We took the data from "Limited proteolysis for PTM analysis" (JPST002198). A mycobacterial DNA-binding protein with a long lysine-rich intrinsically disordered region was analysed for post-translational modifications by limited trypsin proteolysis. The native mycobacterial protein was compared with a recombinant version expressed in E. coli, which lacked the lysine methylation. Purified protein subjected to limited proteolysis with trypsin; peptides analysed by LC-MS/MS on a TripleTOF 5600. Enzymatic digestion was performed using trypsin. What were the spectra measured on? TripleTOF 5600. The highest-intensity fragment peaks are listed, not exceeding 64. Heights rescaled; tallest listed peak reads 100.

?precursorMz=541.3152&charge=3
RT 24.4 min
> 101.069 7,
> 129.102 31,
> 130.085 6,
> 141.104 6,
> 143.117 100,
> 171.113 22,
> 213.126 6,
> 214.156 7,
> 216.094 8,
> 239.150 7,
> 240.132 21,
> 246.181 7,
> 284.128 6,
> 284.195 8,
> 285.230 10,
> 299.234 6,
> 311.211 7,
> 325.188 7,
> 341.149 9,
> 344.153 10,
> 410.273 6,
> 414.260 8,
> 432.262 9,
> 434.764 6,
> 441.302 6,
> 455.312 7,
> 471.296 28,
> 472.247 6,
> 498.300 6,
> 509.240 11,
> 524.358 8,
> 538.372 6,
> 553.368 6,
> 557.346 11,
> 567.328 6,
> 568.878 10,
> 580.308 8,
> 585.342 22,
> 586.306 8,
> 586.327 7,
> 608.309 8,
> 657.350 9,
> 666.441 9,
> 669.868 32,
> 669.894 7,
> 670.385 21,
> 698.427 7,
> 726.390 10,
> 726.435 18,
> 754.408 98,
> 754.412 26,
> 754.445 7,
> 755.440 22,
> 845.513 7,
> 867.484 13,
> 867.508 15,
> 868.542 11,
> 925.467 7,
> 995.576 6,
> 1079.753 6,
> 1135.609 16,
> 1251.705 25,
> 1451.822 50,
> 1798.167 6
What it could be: {"AVISGAQKLPADGPAVK": "99%"}
Molecular formula: C72H124N20O22
Precursor error: +2.4 ppm
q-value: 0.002
Taxon: Mycolicibacterium smegmatis
Measured neutral mass: 1620.924 Da
Peak assignments:
246.181	y2
471.296	y5
586.327	y6
657.350	y7
754.408	y8
867.484	y9
995.576	y10
498.300	y10(2+)
1251.705	y13
669.868	y14(2+)
1451.822	y15
171.113	b2
284.195	b3
755.440	b8
868.542	b9
434.764	b9(2+)
129.102	y1-H2O
130.085	y1-NH3
567.328	b12-H2O(2+)
143.117	a2
325.188	internal GPAV
344.153	internal SGAQ
410.273	internal KLPA